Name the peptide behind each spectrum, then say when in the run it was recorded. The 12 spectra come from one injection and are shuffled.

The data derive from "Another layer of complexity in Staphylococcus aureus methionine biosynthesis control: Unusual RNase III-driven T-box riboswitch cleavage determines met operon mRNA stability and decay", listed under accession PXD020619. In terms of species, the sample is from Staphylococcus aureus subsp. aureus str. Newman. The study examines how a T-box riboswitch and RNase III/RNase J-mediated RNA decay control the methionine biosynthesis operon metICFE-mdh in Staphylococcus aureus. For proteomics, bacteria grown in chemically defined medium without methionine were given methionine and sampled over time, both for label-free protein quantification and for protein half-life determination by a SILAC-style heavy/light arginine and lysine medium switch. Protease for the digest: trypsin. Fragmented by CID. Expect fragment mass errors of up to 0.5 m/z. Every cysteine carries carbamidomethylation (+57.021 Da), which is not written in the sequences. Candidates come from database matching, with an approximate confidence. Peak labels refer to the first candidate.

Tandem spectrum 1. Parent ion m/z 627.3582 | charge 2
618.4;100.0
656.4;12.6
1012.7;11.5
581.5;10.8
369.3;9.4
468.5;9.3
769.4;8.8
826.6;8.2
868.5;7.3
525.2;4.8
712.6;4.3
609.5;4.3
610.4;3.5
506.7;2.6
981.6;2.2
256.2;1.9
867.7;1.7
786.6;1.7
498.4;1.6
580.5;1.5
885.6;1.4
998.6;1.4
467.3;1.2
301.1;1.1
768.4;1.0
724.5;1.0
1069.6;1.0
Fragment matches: 369.3 [y_3], 468.5 [y_4], 506.7 [y_8++], 525.2 [b_4-NH3], 581.5 [y_5], 618.4 [prec-H2O++], 656.4 [b_5-NH3], 712.6 [y_6], 769.4 [b_6-NH3], 786.6 [b_6], 826.6 [y_7], 868.5 [b_7-NH3], 885.6 [b_7], 981.6 [b_8-NH3], 998.6 [b_8], 1012.7 [y_8]
Possible identities:
1. QLWNMLVLAR(+10) [99%]
Eluted at 119.5 min

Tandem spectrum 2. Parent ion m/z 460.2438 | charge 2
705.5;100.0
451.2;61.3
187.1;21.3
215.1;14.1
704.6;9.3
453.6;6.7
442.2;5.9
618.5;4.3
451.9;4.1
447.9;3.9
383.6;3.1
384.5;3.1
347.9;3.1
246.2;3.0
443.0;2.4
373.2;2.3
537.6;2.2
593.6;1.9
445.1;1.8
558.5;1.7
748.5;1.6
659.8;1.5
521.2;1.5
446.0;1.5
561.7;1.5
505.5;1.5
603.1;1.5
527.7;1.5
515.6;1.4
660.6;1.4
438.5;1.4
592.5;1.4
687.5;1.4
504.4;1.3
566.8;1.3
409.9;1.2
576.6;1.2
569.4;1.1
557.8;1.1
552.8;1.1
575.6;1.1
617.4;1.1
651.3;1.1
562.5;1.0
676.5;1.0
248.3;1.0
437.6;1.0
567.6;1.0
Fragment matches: 187.1 [a_2], 215.1 [b_2], 373.2 [y_3], 451.2 [prec-H2O++], 618.5 [y_5], 705.5 [y_6]
Possible identities:
1. TLSNMFAK(+8) [98%]
Eluted at 59.2 min

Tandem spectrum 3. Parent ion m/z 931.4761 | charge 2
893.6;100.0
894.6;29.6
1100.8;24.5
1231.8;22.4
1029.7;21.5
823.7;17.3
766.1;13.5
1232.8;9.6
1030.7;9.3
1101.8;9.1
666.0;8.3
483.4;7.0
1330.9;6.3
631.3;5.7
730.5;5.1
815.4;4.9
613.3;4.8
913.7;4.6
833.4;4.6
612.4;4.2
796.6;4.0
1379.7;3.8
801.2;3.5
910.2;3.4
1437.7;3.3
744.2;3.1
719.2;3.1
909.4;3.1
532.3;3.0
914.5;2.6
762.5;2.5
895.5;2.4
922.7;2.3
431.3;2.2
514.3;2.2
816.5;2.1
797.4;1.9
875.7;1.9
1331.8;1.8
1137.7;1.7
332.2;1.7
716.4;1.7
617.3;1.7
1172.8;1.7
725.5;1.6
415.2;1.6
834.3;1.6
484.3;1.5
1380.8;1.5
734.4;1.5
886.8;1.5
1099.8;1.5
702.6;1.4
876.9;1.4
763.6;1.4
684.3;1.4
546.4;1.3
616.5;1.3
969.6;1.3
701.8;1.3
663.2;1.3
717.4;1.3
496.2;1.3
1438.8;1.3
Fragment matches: 483.4 [y_4], 484.3 [y_4 iso1], 514.3 [b_5-H2O], 532.3 [b_5], 612.4 [y_5], 613.3 [b_6-H2O], 631.3 [b_6], 666.0 [y_12++], 725.5 [y_6], 730.5 [y_13++], 762.5 [b_7], 763.6 [b_7 iso1], 766.1 [y_14++], 796.6 [y_7], 797.4 [y_7 iso1], 815.4 [b_8-H2O], 816.5 [b_8-H2O iso1], 823.7 [y_15++], 833.4 [b_8], 834.3 [b_8 iso1], 893.6 [y_8], 894.6 [y_8 iso1], 922.7 [prec-H2O++], 969.6 [b_9], 1029.7 [y_9], 1030.7 [y_9 iso1], 1100.8 [y_10], 1101.8 [y_10 iso1], 1231.8 [y_11], 1232.8 [y_11 iso1], 1330.9 [y_12], 1331.8 [y_12 iso1], 1379.7 [b_13], 1380.8 [b_13 iso1]
Possible identities:
1. TDDAEVMAK(+8)PAIEGIQR(+10) [99%]
Eluted at 72.0 min

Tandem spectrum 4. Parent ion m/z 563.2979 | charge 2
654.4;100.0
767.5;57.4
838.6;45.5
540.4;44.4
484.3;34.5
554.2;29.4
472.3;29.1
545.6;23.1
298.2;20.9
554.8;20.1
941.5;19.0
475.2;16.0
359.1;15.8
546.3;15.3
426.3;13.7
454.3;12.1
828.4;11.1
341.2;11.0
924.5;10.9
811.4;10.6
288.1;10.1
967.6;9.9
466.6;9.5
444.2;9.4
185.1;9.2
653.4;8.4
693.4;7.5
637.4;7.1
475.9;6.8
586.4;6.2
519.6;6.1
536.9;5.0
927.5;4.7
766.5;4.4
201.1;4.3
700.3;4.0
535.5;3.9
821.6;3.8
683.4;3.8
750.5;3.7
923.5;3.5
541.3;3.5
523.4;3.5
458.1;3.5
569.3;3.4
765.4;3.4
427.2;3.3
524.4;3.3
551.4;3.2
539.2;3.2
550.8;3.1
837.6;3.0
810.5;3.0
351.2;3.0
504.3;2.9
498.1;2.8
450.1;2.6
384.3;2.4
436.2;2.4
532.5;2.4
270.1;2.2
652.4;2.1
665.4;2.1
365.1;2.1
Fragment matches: 185.1 [y_1], 270.1 [b_3-H2O], 288.1 [b_3], 298.2 [y_2], 341.2 [b_4-H2O], 359.1 [b_4], 384.3 [y_6++], 426.3 [y_3], 427.2 [y_3 iso1], 444.2 [a_5], 454.3 [b_5-H2O], 472.3 [b_5], 484.3 [y_8++], 523.4 [y_4-NH3], 540.4 [y_4], 541.3 [y_4 iso1], 554.2 [prec-H2O++], 569.3 [b_6-NH3], 586.4 [b_6], 637.4 [y_5-NH3], 654.4 [y_5], 700.3 [b_7], 750.5 [y_6-NH3], 767.5 [y_6], 810.5 [b_8-H2O], 811.4 [b_8-NH3], 821.6 [y_7-NH3], 828.4 [b_8], 838.6 [y_7], 923.5 [b_9-H2O], 924.5 [b_9-NH3], 941.5 [b_9], 967.6 [y_8]
Possible identities:
1. SAEALNNQIR(+10) [99%]
Eluted at 34.9 min

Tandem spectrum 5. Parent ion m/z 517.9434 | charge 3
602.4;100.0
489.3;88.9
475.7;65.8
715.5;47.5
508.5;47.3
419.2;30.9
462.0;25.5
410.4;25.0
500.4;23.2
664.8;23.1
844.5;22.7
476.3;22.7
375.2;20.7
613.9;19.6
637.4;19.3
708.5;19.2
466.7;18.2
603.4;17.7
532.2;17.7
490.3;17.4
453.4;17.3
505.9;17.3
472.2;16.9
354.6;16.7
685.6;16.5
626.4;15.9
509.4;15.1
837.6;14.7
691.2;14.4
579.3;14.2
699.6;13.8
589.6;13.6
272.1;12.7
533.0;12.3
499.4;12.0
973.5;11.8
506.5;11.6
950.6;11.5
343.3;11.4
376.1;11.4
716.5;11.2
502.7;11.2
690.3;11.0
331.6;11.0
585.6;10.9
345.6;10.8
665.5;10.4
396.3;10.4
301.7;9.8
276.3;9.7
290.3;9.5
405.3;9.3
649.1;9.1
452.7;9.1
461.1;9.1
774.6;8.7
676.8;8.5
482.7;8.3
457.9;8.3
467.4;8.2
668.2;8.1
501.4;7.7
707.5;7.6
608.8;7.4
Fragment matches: 290.3 [b_5++], 343.3 [b_3-H2O], 375.2 [y_3], 419.2 [b_7++], 472.2 [y_4-NH3], 475.7 [b_8++], 489.3 [y_4], 508.5 [b_4], 509.4 [b_4 iso1], 579.3 [b_5], 589.6 [b_10++], 602.4 [y_5], 603.4 [y_5 iso1], 608.8 [b_11-H2O++], 664.8 [y_11++], 699.6 [b_12++], 708.5 [b_6], 715.5 [y_6], 716.5 [y_6 iso1], 844.5 [y_7], 950.6 [b_8], 973.5 [y_8]
Possible identities:
1. SK(+8)HFAEELLNGYK(+8) [99%]
Eluted at 63.9 min

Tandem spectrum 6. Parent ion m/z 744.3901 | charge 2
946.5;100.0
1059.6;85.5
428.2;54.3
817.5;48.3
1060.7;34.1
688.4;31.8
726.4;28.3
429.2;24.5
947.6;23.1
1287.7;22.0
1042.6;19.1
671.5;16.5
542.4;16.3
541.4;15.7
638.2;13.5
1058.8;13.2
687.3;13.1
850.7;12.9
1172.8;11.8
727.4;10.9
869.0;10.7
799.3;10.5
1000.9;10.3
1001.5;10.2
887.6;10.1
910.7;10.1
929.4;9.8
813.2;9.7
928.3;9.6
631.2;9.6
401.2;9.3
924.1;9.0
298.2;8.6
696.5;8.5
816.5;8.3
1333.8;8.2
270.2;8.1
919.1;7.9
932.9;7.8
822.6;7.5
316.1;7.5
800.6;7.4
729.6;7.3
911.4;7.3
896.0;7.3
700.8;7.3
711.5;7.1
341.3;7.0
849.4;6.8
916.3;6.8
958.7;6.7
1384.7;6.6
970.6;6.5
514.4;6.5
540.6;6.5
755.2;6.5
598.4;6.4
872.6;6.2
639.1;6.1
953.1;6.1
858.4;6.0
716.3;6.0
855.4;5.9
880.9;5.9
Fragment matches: 270.2 [y_2], 298.2 [b_3-H2O], 316.1 [b_3], 341.3 [y_3], 401.2 [a_4], 428.2 [y_4], 514.4 [a_5], 541.4 [y_5], 542.4 [b_5], 671.5 [b_6], 688.4 [y_6], 817.5 [y_7], 946.5 [y_8], 1042.6 [b_9-H2O or y_9-NH3], 1059.6 [y_9], 1172.8 [y_10], 1287.7 [y_11], 1333.8 [b_12]
Possible identities:
1. LSDILEEFLSADK(+8) [99%]
Eluted at 141.0 min

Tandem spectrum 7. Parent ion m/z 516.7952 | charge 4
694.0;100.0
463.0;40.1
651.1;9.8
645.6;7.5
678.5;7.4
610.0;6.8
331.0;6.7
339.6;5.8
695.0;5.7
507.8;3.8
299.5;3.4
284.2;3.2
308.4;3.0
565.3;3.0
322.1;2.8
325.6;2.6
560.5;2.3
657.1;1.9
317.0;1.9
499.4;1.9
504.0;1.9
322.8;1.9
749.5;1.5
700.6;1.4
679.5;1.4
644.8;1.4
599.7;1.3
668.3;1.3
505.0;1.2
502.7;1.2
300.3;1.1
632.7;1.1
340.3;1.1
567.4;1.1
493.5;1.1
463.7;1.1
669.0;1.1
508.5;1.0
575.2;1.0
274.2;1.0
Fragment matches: 339.6 [b_6++], 463.0 [y_12+++], 560.5 [y_9++], 610.0 [y_10++], 645.6 [y_11++], 651.1 [y_17+++ or b_12-NH3++], 678.5 [b_6], 679.5 [b_6 iso1], 694.0 [y_12++]
Possible identities:
1. IK(+8)NEGQPAVDAWLETLK(+8)K(+8) [99%]
Eluted at 90.6 min

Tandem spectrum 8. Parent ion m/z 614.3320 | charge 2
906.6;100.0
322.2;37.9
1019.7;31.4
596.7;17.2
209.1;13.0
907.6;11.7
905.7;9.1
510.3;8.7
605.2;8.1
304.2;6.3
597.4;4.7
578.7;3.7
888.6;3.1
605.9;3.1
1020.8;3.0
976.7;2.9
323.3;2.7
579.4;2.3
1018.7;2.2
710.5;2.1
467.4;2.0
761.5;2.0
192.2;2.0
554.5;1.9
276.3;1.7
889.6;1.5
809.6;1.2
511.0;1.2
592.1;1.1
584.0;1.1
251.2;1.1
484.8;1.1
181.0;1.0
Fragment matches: 209.1 [b_2], 304.2 [b_3-H2O], 322.2 [b_3], 467.4 [y_4], 510.3 [y_9++], 579.4 [y_5-NH3], 605.2 [prec-H2O++], 710.5 [y_6], 761.5 [b_7], 888.6 [y_8-H2O], 906.6 [y_8], 907.6 [y_8 iso1], 976.7 [b_9], 1019.7 [y_9], 1020.8 [y_9 iso1]
Possible identities:
1. AHLPVNENTPK(+8) [99%]
Eluted at 28.3 min

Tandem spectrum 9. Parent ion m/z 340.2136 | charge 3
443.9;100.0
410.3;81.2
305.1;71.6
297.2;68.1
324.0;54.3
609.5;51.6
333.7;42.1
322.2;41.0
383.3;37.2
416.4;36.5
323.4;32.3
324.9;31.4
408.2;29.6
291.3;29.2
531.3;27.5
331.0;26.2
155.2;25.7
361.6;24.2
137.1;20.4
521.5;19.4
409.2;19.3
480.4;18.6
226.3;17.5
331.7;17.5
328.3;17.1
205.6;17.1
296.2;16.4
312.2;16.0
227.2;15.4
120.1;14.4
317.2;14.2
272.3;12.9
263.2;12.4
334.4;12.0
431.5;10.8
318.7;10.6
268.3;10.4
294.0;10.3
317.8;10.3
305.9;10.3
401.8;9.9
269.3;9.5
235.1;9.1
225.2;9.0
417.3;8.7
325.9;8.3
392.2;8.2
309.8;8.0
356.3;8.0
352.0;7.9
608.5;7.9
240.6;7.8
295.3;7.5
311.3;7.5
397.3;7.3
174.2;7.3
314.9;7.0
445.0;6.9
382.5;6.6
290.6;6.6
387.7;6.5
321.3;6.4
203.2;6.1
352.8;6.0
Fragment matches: 120.1 [imm. F], 155.2 [y_1], 226.3 [y_2], 297.2 [y_3], 305.1 [b_5++], 318.7 [y_6++], 334.4 [prec-H2O+++], 383.3 [b_3], 392.2 [y_7++], 397.3 [b_7++], 410.3 [y_4], 480.4 [b_4], 609.5 [b_5]
Possible identities:
1. K(+8)VFPELAAK(+8) [99%]
Eluted at 46.7 min

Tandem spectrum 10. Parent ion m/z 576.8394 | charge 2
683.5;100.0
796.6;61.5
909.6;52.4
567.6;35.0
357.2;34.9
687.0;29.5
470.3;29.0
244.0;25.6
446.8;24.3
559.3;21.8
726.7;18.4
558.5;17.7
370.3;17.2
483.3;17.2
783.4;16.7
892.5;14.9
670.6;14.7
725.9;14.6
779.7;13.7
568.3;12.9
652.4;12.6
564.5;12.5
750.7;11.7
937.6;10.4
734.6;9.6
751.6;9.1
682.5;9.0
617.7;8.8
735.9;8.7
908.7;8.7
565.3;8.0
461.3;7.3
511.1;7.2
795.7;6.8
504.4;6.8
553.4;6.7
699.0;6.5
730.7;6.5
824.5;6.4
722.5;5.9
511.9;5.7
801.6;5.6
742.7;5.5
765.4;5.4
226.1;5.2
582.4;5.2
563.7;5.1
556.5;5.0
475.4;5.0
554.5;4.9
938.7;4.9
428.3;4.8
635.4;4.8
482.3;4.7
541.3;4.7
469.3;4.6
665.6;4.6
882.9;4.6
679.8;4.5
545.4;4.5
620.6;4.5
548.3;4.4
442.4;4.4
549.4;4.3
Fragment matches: 226.1 [b_2-H2O], 244.0 [b_2], 357.2 [b_3], 370.3 [y_3], 442.4 [a_4], 470.3 [b_4], 483.3 [y_4], 553.4 [b_5-H2O], 567.6 [prec-H2O++], 582.4 [y_5], 652.4 [b_6-H2O], 670.6 [b_6], 683.5 [y_6], 783.4 [b_7], 796.6 [y_7], 909.6 [y_8]
Possible identities:
1. DQLITVITNK(+8) [99%]
Eluted at 83.6 min

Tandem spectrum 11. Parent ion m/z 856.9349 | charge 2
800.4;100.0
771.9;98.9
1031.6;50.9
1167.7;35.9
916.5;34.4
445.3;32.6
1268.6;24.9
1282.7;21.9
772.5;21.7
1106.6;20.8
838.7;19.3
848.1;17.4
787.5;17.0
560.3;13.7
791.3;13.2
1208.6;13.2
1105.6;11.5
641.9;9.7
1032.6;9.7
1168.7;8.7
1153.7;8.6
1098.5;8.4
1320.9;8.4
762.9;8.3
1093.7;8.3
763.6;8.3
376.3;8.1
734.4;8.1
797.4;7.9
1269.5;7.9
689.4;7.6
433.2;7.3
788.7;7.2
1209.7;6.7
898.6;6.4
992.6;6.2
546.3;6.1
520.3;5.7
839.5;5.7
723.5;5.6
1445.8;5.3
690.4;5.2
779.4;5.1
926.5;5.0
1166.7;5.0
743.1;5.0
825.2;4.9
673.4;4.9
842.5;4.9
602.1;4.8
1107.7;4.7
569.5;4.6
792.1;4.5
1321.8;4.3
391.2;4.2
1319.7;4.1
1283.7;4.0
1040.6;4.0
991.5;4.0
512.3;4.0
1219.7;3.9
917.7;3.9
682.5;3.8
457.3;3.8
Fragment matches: 445.3 [y_3], 546.3 [b_5], 560.3 [y_4], 641.9 [y_10++], 673.4 [y_5], 682.5 [b_6], 723.5 [y_11++], 771.9 [y_12++], 779.4 [b_7-H2O], 787.5 [y_6], 788.7 [y_6 iso1], 797.4 [b_7], 800.4 [y_13++], 848.1 [prec-H2O++], 916.5 [y_7], 917.7 [y_7 iso1], 926.5 [b_8], 1031.6 [y_8], 1032.6 [y_8 iso1], 1040.6 [b_9], 1153.7 [b_10], 1167.7 [y_9], 1168.7 [y_9 iso1], 1268.6 [b_11], 1269.5 [b_11 iso1], 1282.7 [y_10], 1283.7 [y_10 iso1], 1445.8 [y_11]
Possible identities:
1. IGPYDK(+8)DENIDFLR(+10) [99%]
Eluted at 94.1 min

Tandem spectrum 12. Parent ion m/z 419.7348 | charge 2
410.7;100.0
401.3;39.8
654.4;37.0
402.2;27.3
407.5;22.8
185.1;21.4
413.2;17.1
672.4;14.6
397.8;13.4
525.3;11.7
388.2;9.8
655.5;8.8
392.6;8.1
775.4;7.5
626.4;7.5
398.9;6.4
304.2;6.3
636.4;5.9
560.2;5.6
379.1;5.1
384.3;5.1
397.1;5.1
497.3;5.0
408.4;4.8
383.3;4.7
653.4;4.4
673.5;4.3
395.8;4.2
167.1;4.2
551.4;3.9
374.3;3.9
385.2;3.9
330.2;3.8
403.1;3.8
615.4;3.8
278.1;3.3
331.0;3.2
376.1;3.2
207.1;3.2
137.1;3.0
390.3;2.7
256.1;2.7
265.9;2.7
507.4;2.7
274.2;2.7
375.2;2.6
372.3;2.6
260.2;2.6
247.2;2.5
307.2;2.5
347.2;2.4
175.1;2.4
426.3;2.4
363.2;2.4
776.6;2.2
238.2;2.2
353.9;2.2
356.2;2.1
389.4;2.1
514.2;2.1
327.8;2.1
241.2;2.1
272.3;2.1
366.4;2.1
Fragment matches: 167.1 [y_1-H2O], 185.1 [y_1], 207.1 [b_2-NH3], 307.2 [b_3-H2O], 410.7 [prec-H2O++], 413.2 [y_3], 426.3 [b_4], 514.2 [y_4], 525.3 [b_5], 615.4 [y_5], 636.4 [b_6-H2O], 654.4 [b_6], 655.5 [b_6 iso1], 672.4 [y_6], 673.5 [y_6 iso1]
Possible identities:
1. R(+10)GTTVER(+10) [99%]
Eluted at 5.5 min